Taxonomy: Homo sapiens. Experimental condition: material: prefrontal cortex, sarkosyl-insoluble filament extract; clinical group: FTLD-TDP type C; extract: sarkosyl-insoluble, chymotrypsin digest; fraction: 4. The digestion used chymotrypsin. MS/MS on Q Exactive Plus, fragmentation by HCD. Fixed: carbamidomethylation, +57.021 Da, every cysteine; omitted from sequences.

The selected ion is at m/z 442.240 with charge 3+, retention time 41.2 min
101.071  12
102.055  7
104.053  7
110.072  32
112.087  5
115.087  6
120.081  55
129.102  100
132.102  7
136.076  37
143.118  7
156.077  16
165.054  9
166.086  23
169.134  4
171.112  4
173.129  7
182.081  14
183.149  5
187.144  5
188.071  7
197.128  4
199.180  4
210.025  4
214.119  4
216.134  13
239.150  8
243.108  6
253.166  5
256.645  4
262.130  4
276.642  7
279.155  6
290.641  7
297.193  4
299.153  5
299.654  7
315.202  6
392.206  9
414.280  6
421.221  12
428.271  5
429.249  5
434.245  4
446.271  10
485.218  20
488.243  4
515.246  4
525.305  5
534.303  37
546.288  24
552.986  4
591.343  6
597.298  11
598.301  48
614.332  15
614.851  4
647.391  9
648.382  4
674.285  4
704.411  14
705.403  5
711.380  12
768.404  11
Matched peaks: 101.071: imm Q; 104.053: imm M; 112.087: imm R-NH3; 136.076: imm Y; 182.081: y1; 216.134: b2; 243.108: y3++; 279.155: b5++; 297.193: b3-H2O; 299.153: b6-NH3++; 299.654: y4++; 315.202: b3; 421.221: y3-CH4SO; 429.249: b4; 485.218: y3; 534.303: y4-CH4SO; 597.298: b6-NH3; 598.301: y4; 614.332: b6; 647.391: y5-CH4SO; 704.411: y6-CH4SO; 711.380: y5; 768.404: y6
ID: SKVNQGLIRM(ox)Y [very high, 99%]
Modifications: oxidation on M10 | Formula: C57H97N17O17S | Calculated monoisotopic mass: 1323.6969 Da | Backbone bonds with an ion: 8 of 10 | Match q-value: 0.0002 | Source protein: Serine/threonine-protein phosphatase 2A activator (PTPA, Q15257) | Location: 320-330 | Protein's organism: Homo sapiens | Measured neutral mass: 1323.698 Da | Order taken from the database: S1-K2, R9-M10